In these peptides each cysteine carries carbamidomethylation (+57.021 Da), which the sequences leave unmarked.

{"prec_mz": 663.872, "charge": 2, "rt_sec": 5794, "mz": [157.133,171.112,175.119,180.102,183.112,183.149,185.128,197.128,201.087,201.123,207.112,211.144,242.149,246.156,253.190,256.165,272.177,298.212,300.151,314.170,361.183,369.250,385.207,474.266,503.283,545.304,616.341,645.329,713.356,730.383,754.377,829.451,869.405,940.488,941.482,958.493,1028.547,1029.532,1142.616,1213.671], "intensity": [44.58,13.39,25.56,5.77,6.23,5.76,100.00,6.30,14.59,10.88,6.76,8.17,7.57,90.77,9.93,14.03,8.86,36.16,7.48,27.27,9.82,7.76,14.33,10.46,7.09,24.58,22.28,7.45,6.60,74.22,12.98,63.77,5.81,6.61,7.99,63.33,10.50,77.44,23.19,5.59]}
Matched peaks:
y1: 175.119
y2: 246.156
y3: 361.183
y4: 474.266
y5: 545.304
y6: 616.341
y7: 730.383
y8: 829.451
y9: 958.493
y10: 1029.532
y11: 1142.616
b2: 185.128
b3: 298.212
b4: 369.250
y7-NH3: 713.356
y9-H2O: 940.488
a2: 157.133
int(AE): 201.087
int(ALA): 256.165
int(LAE): 314.170
int(ALAE): 385.207
Matches:
  LALAEVNAALDAR (secure)
Modifications: none
Elemental formula: C57H99N17O19
Monoisotopic mass: 1325.7303 Da
Bonds covered: 11 of 12
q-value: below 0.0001

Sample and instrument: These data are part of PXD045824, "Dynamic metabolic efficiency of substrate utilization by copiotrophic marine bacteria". Species listed for the study: Alteromonas macleodii and Ruegeria pomeroyi DSS-3. Sample conditions: strain: DSS-3; material: cells; medium: acetate. Proteolysis was carried out with trypsin. The peptides were measured on Orbitrap Fusion.